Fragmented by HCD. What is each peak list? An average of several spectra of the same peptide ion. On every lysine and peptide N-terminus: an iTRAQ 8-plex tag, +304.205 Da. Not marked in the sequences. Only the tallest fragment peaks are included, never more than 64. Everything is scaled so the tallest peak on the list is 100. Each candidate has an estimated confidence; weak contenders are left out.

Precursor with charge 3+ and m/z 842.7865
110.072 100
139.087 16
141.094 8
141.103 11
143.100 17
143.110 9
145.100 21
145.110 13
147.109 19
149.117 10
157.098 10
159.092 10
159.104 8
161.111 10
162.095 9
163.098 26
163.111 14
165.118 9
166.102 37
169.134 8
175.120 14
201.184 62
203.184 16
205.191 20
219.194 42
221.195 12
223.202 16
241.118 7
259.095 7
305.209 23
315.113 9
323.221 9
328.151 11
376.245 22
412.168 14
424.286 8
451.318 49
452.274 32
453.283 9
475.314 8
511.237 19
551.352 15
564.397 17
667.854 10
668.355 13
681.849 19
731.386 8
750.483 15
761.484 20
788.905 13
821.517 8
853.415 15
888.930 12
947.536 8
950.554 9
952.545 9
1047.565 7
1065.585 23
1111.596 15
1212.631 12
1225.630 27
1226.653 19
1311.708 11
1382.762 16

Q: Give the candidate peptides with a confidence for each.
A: {"FVGTATAGTDHVDEAWLK": 0.99}

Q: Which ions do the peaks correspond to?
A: {"110.072": "H immonium", "159.092": "W immonium", "305.209": "tag ion", "424.286": "a1", "451.318": "y1", "452.274": "b1", "453.283": "b1 M+1", "551.352": "b2", "564.397": "y2", "681.849": "b11(2+)", "731.386": "b12(2+)", "750.483": "y3", "788.905": "b13(2+)", "821.517": "y4", "853.415": "b14(2+)", "888.930": "b15(2+)", "950.554": "y5", "952.545": "b7", "1047.565": "y6-18", "1065.585": "y6", "1225.630": "b10", "1226.653": "b10 M+1"}

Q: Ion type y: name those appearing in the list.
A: y1, y2, y3, y4, y5 and y6.

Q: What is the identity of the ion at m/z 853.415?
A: m/z 853.415: b14(2+), the first 14 residues (FVGTATAGTDHVDE), charge 2+.

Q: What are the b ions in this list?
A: b1, b2, b7, b10, b11, b12, b13, b14 and b15.